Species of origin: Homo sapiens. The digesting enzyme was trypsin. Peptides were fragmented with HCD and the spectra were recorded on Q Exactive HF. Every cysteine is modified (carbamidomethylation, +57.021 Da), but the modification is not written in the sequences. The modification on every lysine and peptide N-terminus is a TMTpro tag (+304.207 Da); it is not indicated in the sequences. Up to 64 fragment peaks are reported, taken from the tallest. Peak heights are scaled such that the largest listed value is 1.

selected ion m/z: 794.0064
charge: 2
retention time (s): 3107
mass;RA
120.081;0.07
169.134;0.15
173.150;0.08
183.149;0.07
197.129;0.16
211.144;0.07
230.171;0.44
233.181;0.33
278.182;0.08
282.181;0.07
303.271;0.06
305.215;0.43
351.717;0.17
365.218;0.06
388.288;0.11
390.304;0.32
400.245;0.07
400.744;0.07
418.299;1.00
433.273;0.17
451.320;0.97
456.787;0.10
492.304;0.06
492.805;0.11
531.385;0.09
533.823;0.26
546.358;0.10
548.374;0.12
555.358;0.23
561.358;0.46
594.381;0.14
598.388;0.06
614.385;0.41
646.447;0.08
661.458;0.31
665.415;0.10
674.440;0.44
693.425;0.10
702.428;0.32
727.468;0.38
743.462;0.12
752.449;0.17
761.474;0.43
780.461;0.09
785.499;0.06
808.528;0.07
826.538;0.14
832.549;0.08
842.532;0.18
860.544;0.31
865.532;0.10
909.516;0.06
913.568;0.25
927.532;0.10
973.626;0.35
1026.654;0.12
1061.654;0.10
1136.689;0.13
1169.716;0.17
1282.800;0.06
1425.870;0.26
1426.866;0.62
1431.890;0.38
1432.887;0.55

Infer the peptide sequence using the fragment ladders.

Given a precursor m/z of 794.0064 and a charge of 2+, the neutral mass equals 1585.998 Da.

Starting from water plus a proton (19.018), the y series reads from the C-terminus:
y1 451.320: +432.302 = K(+304.21)
y2 614.385: +163.065 = Y
y3 727.468: +113.083 = L/I
y4 826.538: +99.070 = V
y5 913.568: +87.030 = S
y6 1026.654: +113.086 = L/I
y7 1169.716: +143.062 = E(+14.02)
MH+ - last y ion: 417.29 = L/I with the terminal +304.21

b ladder (N-terminus first), start = proton (1.007):
b1 418.299: +417.292 = L/I with the terminal +304.21
b2 561.358: +143.059 = E(+14.02)
b3 674.440: +113.082 = L/I
b4 761.474: +87.034 = S
b5 860.544: +99.070 = V
b6 973.626: +113.082 = L/I
b7 1136.689: +163.063 = Y
The gap from the last b ion to the whole peptide (MH+, less water) is 432.31, which corresponds to K(+304.21)

Spectrum assigned to LE(me)LSVLYK (calc. 1585.994 Da). Telling L from I takes more than these masses.

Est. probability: 0.90
Interpreted peaks: {"451.32": "y1", "614.39": "y2", "727.47": "y3", "826.54": "y4", "913.57": "y5", "1026.65": "y6", "1169.72": "y7", "418.30": "b1", "561.36": "b2", "674.44": "b3", "761.47": "b4", "860.54": "b5", "973.63": "b6", "1136.69": "b7", "808.53": "y4-H2O", "743.46": "b4-H2O", "842.53": "b5-H2O", "390.30": "a1", "646.45": "a3", "832.55": "a5", "785.50": "prec-NH3^2", "305.22": "cleaved tag"}